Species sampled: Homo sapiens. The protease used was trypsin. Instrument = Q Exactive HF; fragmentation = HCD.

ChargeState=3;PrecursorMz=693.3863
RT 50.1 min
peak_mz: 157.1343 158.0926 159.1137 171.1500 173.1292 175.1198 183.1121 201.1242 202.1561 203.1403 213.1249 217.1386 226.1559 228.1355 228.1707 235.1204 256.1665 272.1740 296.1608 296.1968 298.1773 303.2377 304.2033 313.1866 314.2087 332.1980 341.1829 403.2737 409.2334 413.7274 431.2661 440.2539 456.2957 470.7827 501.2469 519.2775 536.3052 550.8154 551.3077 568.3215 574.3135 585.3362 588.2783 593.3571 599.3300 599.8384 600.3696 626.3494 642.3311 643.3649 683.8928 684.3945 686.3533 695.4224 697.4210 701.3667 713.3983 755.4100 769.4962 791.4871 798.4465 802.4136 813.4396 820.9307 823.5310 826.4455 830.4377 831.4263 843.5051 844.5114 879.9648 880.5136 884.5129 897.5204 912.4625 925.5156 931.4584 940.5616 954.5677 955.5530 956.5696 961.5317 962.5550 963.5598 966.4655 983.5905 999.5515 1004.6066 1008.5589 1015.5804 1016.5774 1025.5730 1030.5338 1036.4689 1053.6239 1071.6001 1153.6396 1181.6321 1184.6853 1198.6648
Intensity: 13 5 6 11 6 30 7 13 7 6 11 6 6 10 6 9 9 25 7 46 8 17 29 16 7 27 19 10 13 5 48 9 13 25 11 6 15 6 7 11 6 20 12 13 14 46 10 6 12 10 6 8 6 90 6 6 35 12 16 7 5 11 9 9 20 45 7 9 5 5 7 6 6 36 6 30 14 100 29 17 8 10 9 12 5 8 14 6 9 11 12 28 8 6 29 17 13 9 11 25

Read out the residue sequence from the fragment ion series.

With m/z 693.3863 and charge 3+, the precursor has a neutral mass of 2077.137 Da.

y fragments, read from the C-terminus, starting with one water and one proton (19.018):
y1 175.1198: +156.1020 = R
y2 272.1740: +97.0542 = P
y? 456.2957: +184.1217 = perhaps A + L/I (order unknown)
y? 585.3362: +129.0405 = E
y? 713.3983: +128.0621 = Q
y? 897.5204: +184.1221 = perhaps A + L/I (order unknown)
y? 1025.5730: +128.0526 = Q
y? 1153.6396: +128.0666 = Q
Gap between the last y ion and the whole peptide (MH+): 924.50 = an unresolved gap

Stepping through the b ions from the N-terminus, beginning from a proton (1.007):
b? 755.4100: +754.4027 = an unresolved gap
b? 826.4455: +71.0355 = A
b? 925.5156: +99.0701 = V
b? 1181.6321: +256.1165 = tentatively Q + Q

Together the steps give {754.4027}AVQQ{184.1221}QE{184.1217}PR, with each open stretch written as its mass.

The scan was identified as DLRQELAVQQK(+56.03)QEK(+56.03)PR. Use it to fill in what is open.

DLRQEL weighs 754.397, for the gap of 754.4027.
K(+56.03) weighs 184.121, for the gap of 184.1221.
K(+56.03) weighs 184.121, for the gap of 184.1217.
The whole peptide comes to 2077.128 Da, against 2077.137 measured.

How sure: fairly confident, 90%
Interpreted peaks: {"y1": 175.1198, "y2": 272.1740, "y3": 456.2957, "y4": 585.3362, "y5": 713.3983, "y6": 897.5204, "y7": 1025.5730, "y8": 1153.6396, "b6": 755.4100, "b7": 826.4455, "b7++": 413.7274, "b8": 925.5156, "b10": 1181.6321, "y1-NH3": 158.0926, "y6-H2O++": 440.2539, "y7-NH3": 1008.5589, "y8-H2O++": 568.3215, "a2": 201.1242, "a7": 798.4465}